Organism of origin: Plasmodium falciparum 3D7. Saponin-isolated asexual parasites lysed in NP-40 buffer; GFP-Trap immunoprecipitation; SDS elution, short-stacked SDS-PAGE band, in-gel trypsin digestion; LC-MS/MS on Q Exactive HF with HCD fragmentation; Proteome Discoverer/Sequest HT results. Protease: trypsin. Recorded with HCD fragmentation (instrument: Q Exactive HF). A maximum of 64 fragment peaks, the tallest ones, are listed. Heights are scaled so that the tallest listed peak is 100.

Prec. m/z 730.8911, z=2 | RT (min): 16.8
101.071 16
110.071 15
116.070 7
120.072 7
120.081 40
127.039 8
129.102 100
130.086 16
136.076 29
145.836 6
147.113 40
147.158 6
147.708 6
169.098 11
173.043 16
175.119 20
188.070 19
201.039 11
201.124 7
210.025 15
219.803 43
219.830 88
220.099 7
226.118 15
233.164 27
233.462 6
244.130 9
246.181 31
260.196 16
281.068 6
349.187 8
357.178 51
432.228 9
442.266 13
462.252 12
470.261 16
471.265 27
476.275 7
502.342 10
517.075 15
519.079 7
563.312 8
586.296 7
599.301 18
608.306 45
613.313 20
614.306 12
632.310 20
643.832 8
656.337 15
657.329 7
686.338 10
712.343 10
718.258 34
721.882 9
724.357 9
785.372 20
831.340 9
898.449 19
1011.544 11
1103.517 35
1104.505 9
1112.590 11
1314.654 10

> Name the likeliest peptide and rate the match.
1. KGYTLIEGHTDVK (0.99)

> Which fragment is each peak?
147.113 -> y1, 246.181 -> y2, 462.252 -> y4, 656.337 -> y6, 785.372 -> y7, 898.449 -> y8, 1011.544 -> y9, 1112.590 -> y10, 349.187 -> b3, 563.312 -> b5, 608.306 -> b11^2+, 1314.654 -> b12, 129.102 -> y1-H2O, 130.086 -> y1-NH3, 169.098 -> b2-NH3, 432.228 -> b4-H2O, 599.301 -> b11-H2O^2+, 721.882 -> parent-H2O^2+, 110.071 -> immonium H, 136.076 -> immonium Y

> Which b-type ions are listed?
b3, b5, b11 and b12.

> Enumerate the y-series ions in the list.
y1, y2, y4, y6, y7, y8, y9 and y10.

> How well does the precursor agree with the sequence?
Error in ppm: +0.4 (calculated m/z 730.8908).

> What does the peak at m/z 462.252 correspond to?
mz=462.252; ion=y4; description=the last 4 residues (TDVK), charge 1+